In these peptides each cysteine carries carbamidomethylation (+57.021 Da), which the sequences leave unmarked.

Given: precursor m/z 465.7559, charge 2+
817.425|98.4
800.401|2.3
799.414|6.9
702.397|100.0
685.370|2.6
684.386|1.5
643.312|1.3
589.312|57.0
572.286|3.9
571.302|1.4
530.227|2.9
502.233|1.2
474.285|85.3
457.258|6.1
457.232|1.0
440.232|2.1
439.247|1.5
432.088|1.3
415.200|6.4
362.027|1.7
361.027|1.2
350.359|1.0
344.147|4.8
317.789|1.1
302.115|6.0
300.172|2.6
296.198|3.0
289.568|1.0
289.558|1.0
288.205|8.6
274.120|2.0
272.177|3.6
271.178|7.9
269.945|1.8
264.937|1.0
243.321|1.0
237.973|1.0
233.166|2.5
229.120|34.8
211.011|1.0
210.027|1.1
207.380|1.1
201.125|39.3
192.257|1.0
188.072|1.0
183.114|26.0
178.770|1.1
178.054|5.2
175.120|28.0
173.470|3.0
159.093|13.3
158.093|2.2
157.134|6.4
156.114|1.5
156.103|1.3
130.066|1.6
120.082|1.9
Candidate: LDLDWLR
Estimated confidence: 0.99
Modifications: none; Theoretical neutral mass: 929.4971 Da; Precursor error: +0.2 ppm; Share of listed intensity explained: 87%; Bond coverage: 6 of 6; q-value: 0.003; Stretches of unproven order: none
Explained peaks: y1-NH3 at 158.093 | imm W at 159.093 | y1 at 175.120 | a2 at 201.125 | b2 at 229.120 | y2-NH3 at 271.178 | int. WL-CO at 272.177 | int. DW-CO at 274.120 | y2 at 288.205 | int. WL at 300.172 | int. DW at 302.115 | int. DLD at 344.147 | int. LDW at 415.200 | b4 at 457.232 | y3-NH3 at 457.258 | y3 at 474.285 | int. DLDW at 530.227 | y4-H2O at 571.302 | y4-NH3 at 572.286 | y4 at 589.312 | b5 at 643.312 | y5-H2O at 684.386 | y5-NH3 at 685.370 | y5 at 702.397 | y6-H2O at 799.414 | y6-NH3 at 800.401 | y6 at 817.425

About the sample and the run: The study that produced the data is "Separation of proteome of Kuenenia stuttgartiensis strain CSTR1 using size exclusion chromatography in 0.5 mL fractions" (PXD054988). The sample analysed here came from Candidatus Kuenenia stuttgartensis. Experimental condition: run type: fraction series; strain: CSTR1; material: cell extract; extract: size exclusion fraction F3 (0.5 mL); fraction: F3. Proteolytic enzyme: trypsin. Spectra from Orbitrap Fusion, fragmentation method HCD.